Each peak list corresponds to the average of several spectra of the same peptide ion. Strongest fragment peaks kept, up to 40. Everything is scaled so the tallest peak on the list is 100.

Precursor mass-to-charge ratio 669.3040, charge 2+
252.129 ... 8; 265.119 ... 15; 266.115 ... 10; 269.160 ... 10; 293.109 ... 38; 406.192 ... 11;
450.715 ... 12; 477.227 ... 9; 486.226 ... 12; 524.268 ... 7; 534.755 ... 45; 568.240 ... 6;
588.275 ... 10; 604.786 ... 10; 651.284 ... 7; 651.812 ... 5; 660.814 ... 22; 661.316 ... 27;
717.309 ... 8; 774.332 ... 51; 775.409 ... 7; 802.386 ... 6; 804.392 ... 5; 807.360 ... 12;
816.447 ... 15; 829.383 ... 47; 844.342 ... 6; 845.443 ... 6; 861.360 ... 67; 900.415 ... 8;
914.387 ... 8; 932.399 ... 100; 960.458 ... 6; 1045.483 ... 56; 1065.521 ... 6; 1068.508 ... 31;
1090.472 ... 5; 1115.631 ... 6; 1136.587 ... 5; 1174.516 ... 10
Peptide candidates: {"YELASGESYYR": "99%"}
PTMs: none
Chemical formula: C60H84N14O21
Theoretical neutral mass: 1336.5935 Da
What each peak is:
  265.119 a2
  293.109 b2
  406.192 b3
  477.227 b4
  588.275 y4
  717.309 y5
  774.332 y6
  844.342 y7-NH3
  861.360 y7
  914.387 y8-H2O
  932.399 y8
  1045.483 y9
  1174.516 y10

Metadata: The sample was sourced from Zea mays. The fragmentation method was CID.